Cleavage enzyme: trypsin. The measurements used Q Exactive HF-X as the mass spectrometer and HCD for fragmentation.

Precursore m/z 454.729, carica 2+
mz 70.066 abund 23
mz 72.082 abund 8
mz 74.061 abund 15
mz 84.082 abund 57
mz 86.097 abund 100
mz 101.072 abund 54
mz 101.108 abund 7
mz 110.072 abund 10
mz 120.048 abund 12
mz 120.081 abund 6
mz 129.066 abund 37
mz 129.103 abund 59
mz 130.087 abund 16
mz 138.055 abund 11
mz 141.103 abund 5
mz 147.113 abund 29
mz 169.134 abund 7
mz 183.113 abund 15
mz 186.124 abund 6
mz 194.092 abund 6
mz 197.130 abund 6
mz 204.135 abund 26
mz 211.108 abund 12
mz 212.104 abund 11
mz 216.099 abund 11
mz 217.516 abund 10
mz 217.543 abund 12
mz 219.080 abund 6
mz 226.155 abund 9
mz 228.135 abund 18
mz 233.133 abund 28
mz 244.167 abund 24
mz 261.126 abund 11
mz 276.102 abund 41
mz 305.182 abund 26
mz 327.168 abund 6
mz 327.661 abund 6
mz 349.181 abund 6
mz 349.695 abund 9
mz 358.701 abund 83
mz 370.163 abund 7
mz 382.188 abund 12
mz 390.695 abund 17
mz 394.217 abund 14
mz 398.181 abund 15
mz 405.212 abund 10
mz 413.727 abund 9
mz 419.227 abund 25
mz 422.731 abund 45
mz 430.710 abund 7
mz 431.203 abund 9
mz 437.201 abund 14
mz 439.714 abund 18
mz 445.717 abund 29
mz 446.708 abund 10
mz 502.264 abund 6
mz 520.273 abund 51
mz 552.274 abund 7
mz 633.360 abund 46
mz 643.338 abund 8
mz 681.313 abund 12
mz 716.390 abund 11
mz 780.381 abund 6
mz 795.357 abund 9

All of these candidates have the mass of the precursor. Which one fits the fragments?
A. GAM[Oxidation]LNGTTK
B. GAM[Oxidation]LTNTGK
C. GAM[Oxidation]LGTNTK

Candidate B, GAM[Oxidation]LTNTGK. Series b and y, matched ions: 7 for A, 9 for B and 7 for C.

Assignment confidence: 99%
Fragment matches: L/I immonium at 86.097; y_7-CH4SO++ at 358.701; y_1-H2O+ at 129.103; K-NH3 immonium at 84.082; a_2+ at 101.072; y_5+ at 520.273; y_6+ at 633.360; precursor-CH4SO++ at 422.731; b_3+ at 276.102; b_2+ at 129.066; y_1+ at 147.113; M[Oxidation]L-CO internal at 233.133; y_2+ at 204.135; y_3+ at 305.182; y_4+ at 419.227; y_7++ at 390.695; y_1-NH3+ at 130.087; T immonium at 74.061; y_7-NH3++ at 382.188; TN internal at 216.099; M[Oxidation]L internal at 261.126; b_3-CH4SO+ at 212.104; K immonium at 101.108; AM[Oxidation] internal at 219.080; y_2-H2O+ at 186.124; y_5-H2O+ at 502.264